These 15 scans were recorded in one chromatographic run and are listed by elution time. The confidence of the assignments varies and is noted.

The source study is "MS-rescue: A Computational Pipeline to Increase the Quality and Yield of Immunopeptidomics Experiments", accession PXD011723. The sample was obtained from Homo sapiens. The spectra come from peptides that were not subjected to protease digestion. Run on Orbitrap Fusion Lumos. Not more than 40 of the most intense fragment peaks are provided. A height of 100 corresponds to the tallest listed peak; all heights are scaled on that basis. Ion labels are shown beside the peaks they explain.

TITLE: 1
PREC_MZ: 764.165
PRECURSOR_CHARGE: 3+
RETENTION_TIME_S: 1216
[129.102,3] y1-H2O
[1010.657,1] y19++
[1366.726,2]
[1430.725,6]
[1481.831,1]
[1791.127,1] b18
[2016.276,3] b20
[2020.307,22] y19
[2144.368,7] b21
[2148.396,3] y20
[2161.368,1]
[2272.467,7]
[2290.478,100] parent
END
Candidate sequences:
  AAKPKSGKPKVTKAKKAAPKKK (55%)
  something else (45%)
Measured neutral mass: 2289.473 Da

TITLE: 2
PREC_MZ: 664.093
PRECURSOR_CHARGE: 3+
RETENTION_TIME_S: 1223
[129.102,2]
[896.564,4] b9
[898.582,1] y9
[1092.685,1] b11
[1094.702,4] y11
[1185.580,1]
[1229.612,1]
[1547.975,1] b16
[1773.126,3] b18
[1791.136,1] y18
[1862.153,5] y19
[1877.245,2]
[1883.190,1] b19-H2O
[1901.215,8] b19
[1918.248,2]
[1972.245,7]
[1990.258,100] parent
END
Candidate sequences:
  KAGGTKPKKPVGAAKKPKKA (90%)
Measured neutral mass: 1989.257 Da

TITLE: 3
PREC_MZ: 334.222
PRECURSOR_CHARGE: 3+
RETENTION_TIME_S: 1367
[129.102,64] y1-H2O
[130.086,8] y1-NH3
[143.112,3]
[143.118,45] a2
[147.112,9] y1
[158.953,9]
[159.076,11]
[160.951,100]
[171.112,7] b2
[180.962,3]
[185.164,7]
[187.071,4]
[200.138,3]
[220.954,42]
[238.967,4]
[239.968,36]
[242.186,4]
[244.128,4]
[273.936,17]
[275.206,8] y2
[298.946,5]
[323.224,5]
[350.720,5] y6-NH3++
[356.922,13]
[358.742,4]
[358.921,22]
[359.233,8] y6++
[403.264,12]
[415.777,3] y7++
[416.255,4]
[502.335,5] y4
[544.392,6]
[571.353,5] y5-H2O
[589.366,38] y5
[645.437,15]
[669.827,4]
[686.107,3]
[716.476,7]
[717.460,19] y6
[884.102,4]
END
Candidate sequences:
  VAIKSINKK (99%)
Measured neutral mass: 999.644 Da

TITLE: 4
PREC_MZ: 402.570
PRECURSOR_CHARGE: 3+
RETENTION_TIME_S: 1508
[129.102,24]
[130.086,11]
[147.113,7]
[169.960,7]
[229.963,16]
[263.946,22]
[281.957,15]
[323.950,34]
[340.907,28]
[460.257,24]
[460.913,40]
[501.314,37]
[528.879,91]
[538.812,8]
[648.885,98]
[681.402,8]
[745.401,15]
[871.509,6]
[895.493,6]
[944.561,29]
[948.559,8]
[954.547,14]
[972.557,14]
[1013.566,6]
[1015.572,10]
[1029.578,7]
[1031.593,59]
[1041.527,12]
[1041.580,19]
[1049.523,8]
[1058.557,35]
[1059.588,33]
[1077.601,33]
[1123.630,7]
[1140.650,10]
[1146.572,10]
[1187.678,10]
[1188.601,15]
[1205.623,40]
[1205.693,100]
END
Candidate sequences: no reliable match
Measured neutral mass: 1204.688 Da

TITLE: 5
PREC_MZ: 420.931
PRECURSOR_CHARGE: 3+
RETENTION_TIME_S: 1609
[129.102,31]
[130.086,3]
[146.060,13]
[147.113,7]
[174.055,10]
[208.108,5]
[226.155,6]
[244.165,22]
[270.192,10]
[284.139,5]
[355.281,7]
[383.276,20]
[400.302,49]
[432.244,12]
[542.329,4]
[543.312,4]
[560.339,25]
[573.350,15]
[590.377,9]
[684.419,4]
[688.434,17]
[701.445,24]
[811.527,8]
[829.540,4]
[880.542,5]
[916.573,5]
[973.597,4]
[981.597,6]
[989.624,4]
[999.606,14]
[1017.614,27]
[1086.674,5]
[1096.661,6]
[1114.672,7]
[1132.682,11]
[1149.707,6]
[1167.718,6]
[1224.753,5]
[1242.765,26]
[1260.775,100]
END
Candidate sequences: no reliable match
Measured neutral mass: 1259.771 Da

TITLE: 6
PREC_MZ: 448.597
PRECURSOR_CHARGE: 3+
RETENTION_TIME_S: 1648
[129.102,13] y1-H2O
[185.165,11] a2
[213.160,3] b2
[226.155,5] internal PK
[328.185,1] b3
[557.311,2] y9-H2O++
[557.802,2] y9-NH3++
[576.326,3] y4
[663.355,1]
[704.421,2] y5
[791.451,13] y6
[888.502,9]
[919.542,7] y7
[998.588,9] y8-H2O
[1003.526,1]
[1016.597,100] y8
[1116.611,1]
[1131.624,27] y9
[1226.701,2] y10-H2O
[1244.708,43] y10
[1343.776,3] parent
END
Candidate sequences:
  VLDPKSKWRSK (99%)
Measured neutral mass: 1342.769 Da

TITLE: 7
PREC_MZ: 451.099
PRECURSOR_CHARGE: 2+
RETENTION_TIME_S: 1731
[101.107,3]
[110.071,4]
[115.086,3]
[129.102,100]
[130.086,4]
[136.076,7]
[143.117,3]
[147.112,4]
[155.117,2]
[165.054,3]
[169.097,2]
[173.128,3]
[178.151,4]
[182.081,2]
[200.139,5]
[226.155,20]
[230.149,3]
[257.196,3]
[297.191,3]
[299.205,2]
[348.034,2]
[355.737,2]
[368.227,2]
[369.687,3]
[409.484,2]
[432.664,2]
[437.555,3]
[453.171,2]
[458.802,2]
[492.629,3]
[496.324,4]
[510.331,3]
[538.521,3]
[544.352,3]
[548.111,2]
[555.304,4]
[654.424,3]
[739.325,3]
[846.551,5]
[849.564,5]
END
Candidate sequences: unassigned
Measured neutral mass: 900.183 Da

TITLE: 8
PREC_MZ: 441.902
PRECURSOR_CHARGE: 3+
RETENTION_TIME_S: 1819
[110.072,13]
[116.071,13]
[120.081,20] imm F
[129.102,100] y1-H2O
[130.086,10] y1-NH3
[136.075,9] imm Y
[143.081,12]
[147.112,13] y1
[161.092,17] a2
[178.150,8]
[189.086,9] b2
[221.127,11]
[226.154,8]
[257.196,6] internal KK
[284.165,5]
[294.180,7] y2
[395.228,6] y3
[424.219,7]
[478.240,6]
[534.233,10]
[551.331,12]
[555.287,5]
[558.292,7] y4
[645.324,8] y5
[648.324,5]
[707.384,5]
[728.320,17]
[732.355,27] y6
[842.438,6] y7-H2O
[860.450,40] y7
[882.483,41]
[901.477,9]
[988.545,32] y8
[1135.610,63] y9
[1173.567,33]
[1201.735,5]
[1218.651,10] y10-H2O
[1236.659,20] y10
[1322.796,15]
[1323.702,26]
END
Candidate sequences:
  STFKKSSYTFK (99%)
Measured neutral mass: 1322.684 Da

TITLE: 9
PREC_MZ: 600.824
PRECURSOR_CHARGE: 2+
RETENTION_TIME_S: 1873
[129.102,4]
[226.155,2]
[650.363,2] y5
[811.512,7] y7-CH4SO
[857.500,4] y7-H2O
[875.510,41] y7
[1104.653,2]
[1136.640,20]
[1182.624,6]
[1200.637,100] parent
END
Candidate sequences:
  (-17.03)-QVDPKKRISM(+15.99) (60%)
  something else (40%)
Measured neutral mass: 1199.633 Da

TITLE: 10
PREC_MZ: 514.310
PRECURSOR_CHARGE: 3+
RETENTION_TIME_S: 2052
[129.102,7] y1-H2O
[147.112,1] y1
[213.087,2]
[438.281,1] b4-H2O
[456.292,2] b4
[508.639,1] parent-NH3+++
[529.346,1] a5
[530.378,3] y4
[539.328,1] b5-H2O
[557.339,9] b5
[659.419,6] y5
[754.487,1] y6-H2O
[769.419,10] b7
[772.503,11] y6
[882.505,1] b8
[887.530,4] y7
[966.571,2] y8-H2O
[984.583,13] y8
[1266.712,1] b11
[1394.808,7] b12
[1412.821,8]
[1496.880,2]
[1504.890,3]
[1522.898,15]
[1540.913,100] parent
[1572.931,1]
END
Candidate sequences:
  RVLSTPDLEVRKK (99%)
Measured neutral mass: 1539.908 Da

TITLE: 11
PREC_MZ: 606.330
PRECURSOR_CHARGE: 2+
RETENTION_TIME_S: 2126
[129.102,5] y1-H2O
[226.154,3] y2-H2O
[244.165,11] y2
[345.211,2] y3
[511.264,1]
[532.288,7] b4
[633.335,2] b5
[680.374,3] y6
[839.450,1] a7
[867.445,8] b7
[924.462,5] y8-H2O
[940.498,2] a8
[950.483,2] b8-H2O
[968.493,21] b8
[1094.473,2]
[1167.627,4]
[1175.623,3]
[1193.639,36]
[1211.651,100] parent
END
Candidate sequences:
  RLFDTPHTPK (90%)
Measured neutral mass: 1210.645 Da

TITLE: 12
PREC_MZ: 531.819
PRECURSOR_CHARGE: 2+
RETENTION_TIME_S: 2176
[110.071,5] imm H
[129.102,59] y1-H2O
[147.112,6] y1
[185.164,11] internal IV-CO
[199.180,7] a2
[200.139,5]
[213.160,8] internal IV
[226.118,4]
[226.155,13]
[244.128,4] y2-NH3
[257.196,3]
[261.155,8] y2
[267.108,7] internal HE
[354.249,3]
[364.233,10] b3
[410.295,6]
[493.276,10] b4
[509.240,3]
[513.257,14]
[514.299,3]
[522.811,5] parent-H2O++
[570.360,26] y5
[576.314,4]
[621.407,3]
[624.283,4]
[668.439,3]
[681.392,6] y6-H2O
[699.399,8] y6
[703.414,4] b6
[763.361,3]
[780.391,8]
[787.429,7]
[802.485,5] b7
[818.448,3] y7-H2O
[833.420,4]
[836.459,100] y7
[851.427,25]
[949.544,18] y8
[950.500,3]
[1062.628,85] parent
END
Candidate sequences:
  LLHEPIVNK (99%)
Measured neutral mass: 1061.623 Da

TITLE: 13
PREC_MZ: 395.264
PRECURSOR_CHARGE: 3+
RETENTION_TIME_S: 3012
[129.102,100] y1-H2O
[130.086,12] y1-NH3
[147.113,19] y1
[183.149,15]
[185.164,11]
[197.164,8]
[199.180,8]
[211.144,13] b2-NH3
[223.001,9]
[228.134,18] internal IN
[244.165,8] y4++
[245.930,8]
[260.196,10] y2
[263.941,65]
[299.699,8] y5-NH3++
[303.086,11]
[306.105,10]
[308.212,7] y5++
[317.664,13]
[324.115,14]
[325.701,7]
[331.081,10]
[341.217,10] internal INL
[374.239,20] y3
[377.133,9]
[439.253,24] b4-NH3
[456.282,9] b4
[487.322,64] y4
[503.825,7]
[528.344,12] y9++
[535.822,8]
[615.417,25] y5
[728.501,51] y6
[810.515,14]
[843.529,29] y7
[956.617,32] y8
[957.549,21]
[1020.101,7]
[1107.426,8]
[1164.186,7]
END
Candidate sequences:
  KVLDLKINLK (99%)
Measured neutral mass: 1182.770 Da

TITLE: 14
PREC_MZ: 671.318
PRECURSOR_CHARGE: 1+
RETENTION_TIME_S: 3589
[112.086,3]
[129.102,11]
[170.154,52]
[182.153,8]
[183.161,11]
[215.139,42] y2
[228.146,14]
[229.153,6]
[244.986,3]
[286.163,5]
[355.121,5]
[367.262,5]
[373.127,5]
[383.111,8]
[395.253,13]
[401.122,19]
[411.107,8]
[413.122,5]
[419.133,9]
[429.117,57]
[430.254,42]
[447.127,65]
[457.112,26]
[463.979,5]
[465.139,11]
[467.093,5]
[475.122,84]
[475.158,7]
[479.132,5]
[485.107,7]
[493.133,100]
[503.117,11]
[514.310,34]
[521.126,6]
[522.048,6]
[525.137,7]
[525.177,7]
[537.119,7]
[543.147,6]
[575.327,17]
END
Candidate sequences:
  GMGGPGPV (60%)
  something else (40%)
Measured neutral mass: 670.311 Da

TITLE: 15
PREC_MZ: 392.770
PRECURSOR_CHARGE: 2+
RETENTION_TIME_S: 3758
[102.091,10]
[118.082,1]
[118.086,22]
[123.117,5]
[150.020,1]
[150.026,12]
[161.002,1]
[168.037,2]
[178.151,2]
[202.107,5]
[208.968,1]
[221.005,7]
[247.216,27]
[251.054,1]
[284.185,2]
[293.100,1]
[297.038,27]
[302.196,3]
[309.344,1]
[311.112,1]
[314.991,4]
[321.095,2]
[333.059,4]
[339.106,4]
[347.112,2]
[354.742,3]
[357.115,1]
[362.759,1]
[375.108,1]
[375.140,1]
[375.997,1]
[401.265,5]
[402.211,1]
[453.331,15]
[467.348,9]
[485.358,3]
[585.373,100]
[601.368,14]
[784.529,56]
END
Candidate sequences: no peptide assigned
Measured neutral mass: 783.525 Da